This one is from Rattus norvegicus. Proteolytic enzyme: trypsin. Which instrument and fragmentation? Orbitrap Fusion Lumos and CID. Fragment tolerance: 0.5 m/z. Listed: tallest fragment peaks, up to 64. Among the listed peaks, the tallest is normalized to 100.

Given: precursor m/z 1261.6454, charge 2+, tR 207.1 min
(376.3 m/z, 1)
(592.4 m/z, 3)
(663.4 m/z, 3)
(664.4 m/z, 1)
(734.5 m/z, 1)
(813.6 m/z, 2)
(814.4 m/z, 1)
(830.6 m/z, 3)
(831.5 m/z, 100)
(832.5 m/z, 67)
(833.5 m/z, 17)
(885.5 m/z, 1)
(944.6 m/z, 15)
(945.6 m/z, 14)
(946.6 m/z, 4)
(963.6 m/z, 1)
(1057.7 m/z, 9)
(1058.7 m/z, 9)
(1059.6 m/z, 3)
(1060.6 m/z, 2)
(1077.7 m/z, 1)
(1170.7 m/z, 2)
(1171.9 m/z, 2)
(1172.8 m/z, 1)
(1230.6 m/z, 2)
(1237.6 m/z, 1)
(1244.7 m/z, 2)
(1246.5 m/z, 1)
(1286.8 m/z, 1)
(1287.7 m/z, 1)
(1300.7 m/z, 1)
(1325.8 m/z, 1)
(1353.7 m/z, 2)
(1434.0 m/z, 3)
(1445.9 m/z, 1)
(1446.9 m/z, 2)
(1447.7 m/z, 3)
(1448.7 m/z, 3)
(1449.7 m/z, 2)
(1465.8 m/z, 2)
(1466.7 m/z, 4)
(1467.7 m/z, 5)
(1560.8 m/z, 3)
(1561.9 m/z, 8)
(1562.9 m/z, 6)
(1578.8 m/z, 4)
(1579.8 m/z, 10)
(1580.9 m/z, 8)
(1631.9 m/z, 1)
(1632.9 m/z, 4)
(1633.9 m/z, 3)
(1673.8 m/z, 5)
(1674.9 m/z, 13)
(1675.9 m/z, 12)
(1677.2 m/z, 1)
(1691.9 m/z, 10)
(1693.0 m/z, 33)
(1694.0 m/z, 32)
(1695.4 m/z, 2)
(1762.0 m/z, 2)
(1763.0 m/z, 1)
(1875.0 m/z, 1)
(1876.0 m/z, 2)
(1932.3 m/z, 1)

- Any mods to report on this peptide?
  Yep: carbamidomethylation on C11 and a TMT 6/10/11-plex tag on K21.

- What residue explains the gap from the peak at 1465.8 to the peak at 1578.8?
  The step is 113.0; leucine or isoleucine (L/I) has residue mass 113.1 and matches it.

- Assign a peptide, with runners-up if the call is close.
  VYEGSILEADC[+57.0215]DILIPAASEK[+229.1629] 99%

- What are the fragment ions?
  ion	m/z
y6	831.5
y6 isotope	832.5
y7	944.6
b15	1691.9
y8	1057.7
b15-H2O	1673.8
b14	1578.8
y3	592.4
b13-NH3	1448.7
y4	663.4
b13-H2O	1447.7
b13-NH3 isotope	1449.7
b13	1465.8
y9	1170.7
y4 isotope	664.4
b11	1237.6
y1	376.3